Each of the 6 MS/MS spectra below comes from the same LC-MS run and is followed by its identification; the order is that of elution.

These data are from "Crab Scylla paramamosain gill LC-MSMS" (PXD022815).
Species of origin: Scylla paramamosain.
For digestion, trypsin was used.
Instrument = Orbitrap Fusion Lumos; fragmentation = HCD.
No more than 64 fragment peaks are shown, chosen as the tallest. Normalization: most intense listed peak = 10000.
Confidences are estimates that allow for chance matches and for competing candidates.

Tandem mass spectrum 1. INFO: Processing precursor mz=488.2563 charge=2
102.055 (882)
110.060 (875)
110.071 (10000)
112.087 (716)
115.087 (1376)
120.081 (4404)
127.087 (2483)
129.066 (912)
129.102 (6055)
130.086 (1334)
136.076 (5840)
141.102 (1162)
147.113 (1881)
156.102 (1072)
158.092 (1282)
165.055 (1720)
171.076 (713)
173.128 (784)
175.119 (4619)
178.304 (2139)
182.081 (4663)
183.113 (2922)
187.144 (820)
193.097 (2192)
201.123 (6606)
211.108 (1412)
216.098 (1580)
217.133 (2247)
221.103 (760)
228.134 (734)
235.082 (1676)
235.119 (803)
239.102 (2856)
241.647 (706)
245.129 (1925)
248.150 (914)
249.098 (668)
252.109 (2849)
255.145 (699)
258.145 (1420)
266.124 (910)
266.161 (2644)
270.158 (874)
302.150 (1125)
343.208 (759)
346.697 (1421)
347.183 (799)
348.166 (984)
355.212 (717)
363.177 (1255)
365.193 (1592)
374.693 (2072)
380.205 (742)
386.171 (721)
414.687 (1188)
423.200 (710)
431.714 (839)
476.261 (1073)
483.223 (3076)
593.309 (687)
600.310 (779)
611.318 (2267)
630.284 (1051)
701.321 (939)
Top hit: LNHKPFGY
Confidence in the match: very strong, 99%
Mods: none; Chemical formula: C47H66N12O11; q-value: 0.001; Termini: one end was not made by the enzyme
Interpreted peaks: 110.071 is imm. H, 120.081 is imm. F, 136.076 is imm. Y, 182.081 is y1, 211.108 is b2-17, 228.134 is b2, 239.102 is y2, 302.150 is internal PFG, 347.183 is b3-18, 348.166 is b3-17, 365.193 is b3, 374.693 is y6^2, 380.205 is internal NHK, 386.171 is y3, 423.200 is y7-17^2, 431.714 is y7^2, 476.261 is b4-17, 483.223 is y4, 611.318 is y5

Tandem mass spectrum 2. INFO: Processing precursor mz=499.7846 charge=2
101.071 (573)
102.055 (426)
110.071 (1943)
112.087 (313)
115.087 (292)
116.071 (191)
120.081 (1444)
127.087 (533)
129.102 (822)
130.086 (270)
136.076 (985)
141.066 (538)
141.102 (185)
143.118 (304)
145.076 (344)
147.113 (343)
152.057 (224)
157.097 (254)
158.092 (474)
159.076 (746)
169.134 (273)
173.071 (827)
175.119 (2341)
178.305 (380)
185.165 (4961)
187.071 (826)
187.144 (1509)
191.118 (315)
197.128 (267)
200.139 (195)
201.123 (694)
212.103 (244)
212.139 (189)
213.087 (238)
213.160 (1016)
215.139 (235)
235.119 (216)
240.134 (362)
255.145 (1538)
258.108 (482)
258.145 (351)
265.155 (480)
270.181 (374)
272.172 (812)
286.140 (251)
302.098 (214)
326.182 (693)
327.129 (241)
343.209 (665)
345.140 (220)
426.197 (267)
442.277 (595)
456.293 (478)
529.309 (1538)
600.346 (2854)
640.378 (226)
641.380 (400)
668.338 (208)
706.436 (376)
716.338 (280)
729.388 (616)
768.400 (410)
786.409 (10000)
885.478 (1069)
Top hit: LVGEASVAPR
Confidence in the match: very strong, 99%
Mods: none; Chemical formula: C43H75N13O14; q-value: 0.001; Termini: one end was not made by the enzyme
Interpreted peaks: 102.055 is imm. E, 112.087 is imm. R-17, 129.102 is internal VG-28, 141.066 is internal AS-18, 157.097 is internal VG, 158.092 is y1-17, 159.076 is internal AS, 175.119 is y1, 185.165 is a2, 187.071 is internal GE, 213.160 is b2, 240.134 is internal ASV-18, 255.145 is y2-17, 258.108 is internal GEA, 258.145 is internal ASV, 265.155 is y5^2, 270.181 is b3, 272.172 is y2, 286.140 is internal VGE, 326.182 is y3-17, 343.209 is y3, 345.140 is internal GEAS, 442.277 is y4, 529.309 is y5, 600.346 is y6, 729.388 is y7, 768.400 is y8-18, 786.409 is y8, 885.478 is y9

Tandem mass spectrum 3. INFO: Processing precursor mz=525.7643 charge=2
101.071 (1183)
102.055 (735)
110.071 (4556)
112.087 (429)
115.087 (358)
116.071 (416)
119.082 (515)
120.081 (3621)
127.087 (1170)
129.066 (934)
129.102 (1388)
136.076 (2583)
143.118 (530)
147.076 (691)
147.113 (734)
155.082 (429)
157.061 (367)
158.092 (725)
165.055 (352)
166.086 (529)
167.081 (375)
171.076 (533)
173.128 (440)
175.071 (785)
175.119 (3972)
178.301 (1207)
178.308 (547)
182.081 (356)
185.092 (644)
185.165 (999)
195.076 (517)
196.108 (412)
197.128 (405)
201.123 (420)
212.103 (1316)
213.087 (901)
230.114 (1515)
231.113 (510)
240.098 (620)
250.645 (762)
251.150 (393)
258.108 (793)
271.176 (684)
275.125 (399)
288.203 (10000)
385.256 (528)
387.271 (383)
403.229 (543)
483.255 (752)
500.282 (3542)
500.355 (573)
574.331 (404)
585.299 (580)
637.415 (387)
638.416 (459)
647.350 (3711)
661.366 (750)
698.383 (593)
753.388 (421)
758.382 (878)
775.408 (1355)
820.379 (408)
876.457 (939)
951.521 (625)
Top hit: SSTQFPDLR
Confidence in the match: very strong, 99%
Mods: none; Chemical formula: C45H71N13O16; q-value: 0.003; Protein match: Malate dehydrogenase (O3P69_013232, A0AAW0TZ56); Termini: one end was not made by the enzyme
Interpreted peaks: 101.071 is imm. Q, 112.087 is imm. R-17, 120.081 is imm. F, 147.076 is a2, 157.061 is b2-18, 158.092 is y1-17, 175.071 is b2, 175.119 is y1, 185.092 is internal PD-28, 212.103 is internal TQ-18, 213.087 is internal PD, 230.114 is internal TQ, 250.645 is y4^2, 258.108 is b3-18, 271.176 is y2-17, 288.203 is y2, 403.229 is y3, 483.255 is y4-17, 500.282 is y4, 647.350 is y5, 758.382 is y6-17, 775.408 is y6, 876.457 is y7

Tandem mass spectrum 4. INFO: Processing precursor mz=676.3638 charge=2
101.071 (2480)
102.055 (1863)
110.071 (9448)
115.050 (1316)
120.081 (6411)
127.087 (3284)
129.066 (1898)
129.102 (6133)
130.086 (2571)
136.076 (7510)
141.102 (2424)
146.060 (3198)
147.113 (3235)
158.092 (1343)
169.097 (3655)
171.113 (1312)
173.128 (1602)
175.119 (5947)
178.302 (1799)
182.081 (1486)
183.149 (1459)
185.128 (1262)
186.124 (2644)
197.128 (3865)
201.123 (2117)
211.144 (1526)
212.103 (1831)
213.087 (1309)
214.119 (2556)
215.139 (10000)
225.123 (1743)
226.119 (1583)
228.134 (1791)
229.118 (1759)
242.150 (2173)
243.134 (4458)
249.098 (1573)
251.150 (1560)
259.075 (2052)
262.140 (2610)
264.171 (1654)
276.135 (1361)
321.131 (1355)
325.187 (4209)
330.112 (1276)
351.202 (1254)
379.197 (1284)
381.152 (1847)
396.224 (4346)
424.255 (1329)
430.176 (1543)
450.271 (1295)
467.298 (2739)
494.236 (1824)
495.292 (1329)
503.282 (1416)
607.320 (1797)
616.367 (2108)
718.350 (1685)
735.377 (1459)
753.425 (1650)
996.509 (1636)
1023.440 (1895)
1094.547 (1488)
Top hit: ELLDQHLQLDK
Confidence in the match: very strong, 99%
Mods: none; Chemical formula: C59H98N16O20; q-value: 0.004; Protein match: Glutathione S-transferase (O3P69_015241, A0AAW0T3I6); Termini: one end was not made by the enzyme
Interpreted peaks: 101.071 is imm. Q, 102.055 is a1, 110.071 is imm. H, 129.102 is y1-18, 130.086 is y1-17, 147.113 is y1, 215.139 is a2, 225.123 is b2-18, 243.134 is b2, 262.140 is y2, 381.152 is internal DQH, 494.236 is internal LDQH, 503.282 is y4, 616.367 is y5, 718.350 is b6-18, 753.425 is y6, 996.509 is y8

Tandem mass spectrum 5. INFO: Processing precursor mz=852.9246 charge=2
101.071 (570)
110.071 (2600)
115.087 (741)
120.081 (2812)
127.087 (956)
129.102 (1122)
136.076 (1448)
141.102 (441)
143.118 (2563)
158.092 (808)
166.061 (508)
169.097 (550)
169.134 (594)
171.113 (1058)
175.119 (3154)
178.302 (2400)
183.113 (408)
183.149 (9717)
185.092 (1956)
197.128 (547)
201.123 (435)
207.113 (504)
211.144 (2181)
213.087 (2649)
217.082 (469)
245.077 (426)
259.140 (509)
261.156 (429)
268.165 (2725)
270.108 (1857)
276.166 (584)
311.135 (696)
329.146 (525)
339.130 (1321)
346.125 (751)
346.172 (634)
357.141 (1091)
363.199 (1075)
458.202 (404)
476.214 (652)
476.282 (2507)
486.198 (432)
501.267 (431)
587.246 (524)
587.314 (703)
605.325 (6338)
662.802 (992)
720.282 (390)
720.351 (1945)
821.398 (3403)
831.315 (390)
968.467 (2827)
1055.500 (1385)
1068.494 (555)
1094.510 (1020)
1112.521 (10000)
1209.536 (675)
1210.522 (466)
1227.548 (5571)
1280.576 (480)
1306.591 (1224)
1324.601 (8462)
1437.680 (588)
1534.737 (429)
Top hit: GIPLPDGSFTDELSTR
Confidence in the match: very strong, 99%
Mods: none; Chemical formula: C74H117N19O27; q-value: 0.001; Protein match: Platelet-derived growth factor (PDGF) family profile domain-containing protein (O3P69_008851, A0AAW0TPL3); Termini: one end was not made by the enzyme
Interpreted peaks: 120.081 is imm. F, 143.118 is a2, 158.092 is y1-17, 171.113 is b2, 175.119 is y1, 183.113 is internal LS-18, 183.149 is internal IP-28, 185.092 is internal PD-28, 201.123 is internal LS, 211.144 is internal IP, 213.087 is internal PD, 217.082 is internal TD, 245.077 is internal DE, 259.140 is y2-17, 268.165 is b3, 270.108 is internal PDG, 276.166 is y2, 346.125 is internal TDE, 346.172 is y3-17, 357.141 is internal PDGS, 363.199 is y3, 476.282 is y4, 587.314 is y5-18, 605.325 is y5, 662.802 is y12^2, 720.351 is y6, 821.398 is y7, 968.467 is y8, 1055.500 is y9, 1094.510 is y10-18, 1112.521 is y10, 1209.536 is y11-18, 1210.522 is y11-17, 1227.548 is y11, 1306.591 is y12-18, 1324.601 is y12, 1437.680 is y13, 1534.737 is y14

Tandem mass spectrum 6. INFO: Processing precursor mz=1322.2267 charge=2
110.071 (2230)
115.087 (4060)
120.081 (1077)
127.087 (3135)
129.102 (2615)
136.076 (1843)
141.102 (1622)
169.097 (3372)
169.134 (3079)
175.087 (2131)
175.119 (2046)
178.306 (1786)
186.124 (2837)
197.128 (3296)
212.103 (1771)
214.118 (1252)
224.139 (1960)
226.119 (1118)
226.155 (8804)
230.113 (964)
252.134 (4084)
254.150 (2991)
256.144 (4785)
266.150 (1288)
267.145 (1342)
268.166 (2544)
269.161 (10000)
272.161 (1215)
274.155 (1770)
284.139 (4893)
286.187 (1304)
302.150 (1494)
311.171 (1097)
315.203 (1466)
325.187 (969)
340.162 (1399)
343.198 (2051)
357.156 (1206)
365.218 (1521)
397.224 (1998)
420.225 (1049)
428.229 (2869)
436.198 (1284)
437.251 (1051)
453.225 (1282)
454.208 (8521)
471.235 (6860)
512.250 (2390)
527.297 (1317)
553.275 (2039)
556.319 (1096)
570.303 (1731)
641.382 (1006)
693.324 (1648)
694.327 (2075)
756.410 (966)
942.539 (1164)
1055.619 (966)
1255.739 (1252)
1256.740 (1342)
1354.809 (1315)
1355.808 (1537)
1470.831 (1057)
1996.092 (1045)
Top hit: NVPAPVAPNQSVDVSLILATTGPVQR
Confidence in the match: strong, 90%
Mods: none; Chemical formula: C116H195N33O37; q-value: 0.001; Protein match: AP complex subunit beta (O3P69_017335, A0AAW0TVL5); Termini: one end was not made by the enzyme
Interpreted peaks: 175.119 is y1, 186.124 is a2, 214.118 is b2, 311.171 is b3, 556.319 is y5, 942.539 is y9, 1055.619 is y10, 1255.739 is y12, 1256.740 is y12 iso1, 1354.809 is y13, 1355.808 is y13 iso1